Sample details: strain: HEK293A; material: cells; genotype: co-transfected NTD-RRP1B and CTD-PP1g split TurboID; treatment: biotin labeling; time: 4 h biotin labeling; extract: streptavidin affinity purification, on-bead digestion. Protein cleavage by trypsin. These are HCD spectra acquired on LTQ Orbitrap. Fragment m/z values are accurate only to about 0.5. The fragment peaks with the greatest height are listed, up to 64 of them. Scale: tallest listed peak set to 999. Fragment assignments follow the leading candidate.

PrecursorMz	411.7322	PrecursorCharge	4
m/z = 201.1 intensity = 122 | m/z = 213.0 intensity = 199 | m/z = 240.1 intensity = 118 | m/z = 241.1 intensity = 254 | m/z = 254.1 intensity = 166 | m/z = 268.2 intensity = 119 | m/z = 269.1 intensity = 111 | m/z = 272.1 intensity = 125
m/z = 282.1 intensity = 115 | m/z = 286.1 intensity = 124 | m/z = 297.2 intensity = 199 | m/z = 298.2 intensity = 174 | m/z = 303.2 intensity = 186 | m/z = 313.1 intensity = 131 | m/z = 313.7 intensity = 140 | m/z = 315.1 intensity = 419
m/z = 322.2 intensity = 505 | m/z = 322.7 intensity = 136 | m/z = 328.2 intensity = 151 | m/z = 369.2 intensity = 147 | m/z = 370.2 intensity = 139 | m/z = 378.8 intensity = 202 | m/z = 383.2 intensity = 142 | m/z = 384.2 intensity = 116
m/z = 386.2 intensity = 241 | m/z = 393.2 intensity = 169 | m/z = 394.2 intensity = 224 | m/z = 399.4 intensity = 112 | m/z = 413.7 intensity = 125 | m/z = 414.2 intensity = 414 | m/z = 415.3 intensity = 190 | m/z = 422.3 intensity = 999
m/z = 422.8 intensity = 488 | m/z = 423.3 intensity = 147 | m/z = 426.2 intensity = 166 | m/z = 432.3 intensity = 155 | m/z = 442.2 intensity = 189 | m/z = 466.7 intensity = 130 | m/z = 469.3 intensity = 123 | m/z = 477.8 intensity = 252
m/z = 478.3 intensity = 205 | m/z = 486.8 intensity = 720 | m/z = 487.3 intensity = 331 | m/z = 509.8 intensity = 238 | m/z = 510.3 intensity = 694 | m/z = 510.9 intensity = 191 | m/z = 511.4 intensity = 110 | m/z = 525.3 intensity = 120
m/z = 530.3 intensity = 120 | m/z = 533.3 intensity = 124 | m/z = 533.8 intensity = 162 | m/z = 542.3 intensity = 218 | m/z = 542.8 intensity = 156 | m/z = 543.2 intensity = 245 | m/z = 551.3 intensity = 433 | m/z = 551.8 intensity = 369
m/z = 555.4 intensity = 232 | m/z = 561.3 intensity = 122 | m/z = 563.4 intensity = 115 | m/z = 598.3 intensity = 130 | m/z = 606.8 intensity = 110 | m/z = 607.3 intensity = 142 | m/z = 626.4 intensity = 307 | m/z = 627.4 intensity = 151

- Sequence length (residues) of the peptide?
  Number of residues: 14.

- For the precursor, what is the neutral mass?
  1642.900 Da, the result of (m/z minus 1.00728) times 4.

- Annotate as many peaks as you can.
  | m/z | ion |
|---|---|
| 303.2 | y2 |
| 315.1 | b3 |
| 322.2 | y5(2+) |
| 414.2 | b4 |
| 422.3 | y7(2+) |
| 486.8 | y8(2+) |
| 543.2 | b5 |
| 551.3 | y9(2+) |

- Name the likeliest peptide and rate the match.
  KADVEEESLALRKR, near certain

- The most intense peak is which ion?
  The peak at m/z 422.3 belongs to y7(2+), i.e. the last 7 residues (SLALRKR), charge 2+.

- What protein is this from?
  Proliferation marker protein Ki-67 (MKI67, P46013), residues 2245 to 2258.

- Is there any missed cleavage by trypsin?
  Number missed: 3, directly after K1, R12 and K13.

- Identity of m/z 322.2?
  m/z 322.2 is assigned as y5(2+), that is, the last 5 residues (ALRKR), charge 2+.